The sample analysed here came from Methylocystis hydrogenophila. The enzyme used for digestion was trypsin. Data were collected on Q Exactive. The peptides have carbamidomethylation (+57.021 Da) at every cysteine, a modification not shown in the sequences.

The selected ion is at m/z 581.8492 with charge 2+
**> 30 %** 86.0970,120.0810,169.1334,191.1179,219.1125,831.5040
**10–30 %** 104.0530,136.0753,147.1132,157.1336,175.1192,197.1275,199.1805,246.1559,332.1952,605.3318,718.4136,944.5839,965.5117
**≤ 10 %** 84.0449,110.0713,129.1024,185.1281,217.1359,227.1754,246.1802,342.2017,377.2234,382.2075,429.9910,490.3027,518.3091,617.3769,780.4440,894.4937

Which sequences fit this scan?
AFILLDLMVK
Est. probability: 0.99

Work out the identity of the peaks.
86.0970: Imm-L/I; 104.0530: Imm-M; 120.0810: Imm-F; 129.1024: y1-H2O+; 147.1132: y1+; 191.1179: a2+; 199.1805: internal-IL-CO; 219.1125: b2+; 227.1754: internal-IL; 246.1802: y2+; 332.1952: b3+; 342.2017: internal-LLD; 377.2234: y3+; 490.3027: y4+; 605.3318: y5+; 718.4136: y6+; 831.5040: y7+; 944.5839: y8+

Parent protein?
DUF2232 domain-containing protein (F7D13_00120, A0ABX6EM62, Methylocystis rosea), residues 177 to 186.

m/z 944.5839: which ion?
For m/z 944.5839, the assignment is y8+: the last 8 residues (ILLDLMVK), charge 1+.